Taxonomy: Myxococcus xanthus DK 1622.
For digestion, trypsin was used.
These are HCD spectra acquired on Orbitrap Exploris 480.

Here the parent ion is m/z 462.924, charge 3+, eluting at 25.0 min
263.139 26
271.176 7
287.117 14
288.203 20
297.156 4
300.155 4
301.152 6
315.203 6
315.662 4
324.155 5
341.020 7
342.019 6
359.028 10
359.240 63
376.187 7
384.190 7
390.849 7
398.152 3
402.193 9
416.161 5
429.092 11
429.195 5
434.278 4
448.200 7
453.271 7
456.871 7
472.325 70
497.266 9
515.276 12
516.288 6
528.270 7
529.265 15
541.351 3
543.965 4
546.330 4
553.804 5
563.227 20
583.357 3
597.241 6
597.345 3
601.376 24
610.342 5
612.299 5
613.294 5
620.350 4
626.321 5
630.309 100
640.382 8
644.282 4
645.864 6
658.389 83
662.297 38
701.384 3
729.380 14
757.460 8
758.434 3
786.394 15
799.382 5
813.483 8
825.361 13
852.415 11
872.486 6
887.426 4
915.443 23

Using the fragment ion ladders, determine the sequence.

Precursor at m/z 462.924 and 3+, hence neutral mass 1385.750 Da.

Starting from water plus a proton (19.018), the y series reads from the C-terminus:
y2 288.203: +269.185 = a mass that would fit L/I + R
y3 359.240: +71.037 = A
y4 472.325: +113.085 = L/I
y? 658.389: +186.064 = a mass that would fit W, or A + D, or E + G
y? 757.460: +99.071 = V
y? 872.486: +115.026 = D
Gap between the last y ion and the whole peptide (MH+): 514.27 = a gap that this step does not resolve

Stepping through the b ions from the N-terminus, beginning from a proton (1.007):
b? 301.152: +300.145 = a gap that this step does not resolve
b? 402.193: +101.041 = T
b? 515.276: +113.083 = L/I
b? 630.309: +115.033 = D
b? 729.380: +99.071 = V
b? 786.394: +57.014 = G
b? 915.443: +129.049 = E

Sequence with mass gaps: <gap 300.145>TLDVGELA<gap 269.185>. L stands for leucine or isoleucine, which have the same mass.

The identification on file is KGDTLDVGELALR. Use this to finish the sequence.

300.145: KGD, 300.143 by calculation
269.185: LR, 269.185 by calculation
Its calculated mass is 1385.751 Da, and the precursor gives 1385.750.

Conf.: 99%
Identified fragments:
271.18 → y_2-NH3
288.20 → y_2
300.16 → int(GEL)
301.15 → b_3
315.66 → b_6++
359.24 → y_3
384.19 → b_4-H2O
402.19 → b_4
472.33 → y_4
497.27 → b_5-H2O
515.28 → b_5
583.36 → y_5-H2O
612.30 → b_6-H2O
630.31 → b_6
640.38 → y_6-H2O
658.39 → y_6
701.38 → a_7
729.38 → b_7
757.46 → y_7
786.39 → b_8
872.49 → y_8
915.44 → b_9